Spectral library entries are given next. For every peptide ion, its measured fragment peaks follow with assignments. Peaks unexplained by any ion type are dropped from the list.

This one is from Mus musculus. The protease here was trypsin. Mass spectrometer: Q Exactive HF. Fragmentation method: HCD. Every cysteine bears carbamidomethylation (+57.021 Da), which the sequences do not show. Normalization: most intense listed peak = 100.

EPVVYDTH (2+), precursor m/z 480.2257
136.075 52 immonium Y
156.076 100 y1+
209.091 43 b2-H2O+
239.113 21 y2-H2O+
257.123 70 y2+
372.150 30 y3+
535.213 64 y4+
634.281 34 y5+
P(correct): 99%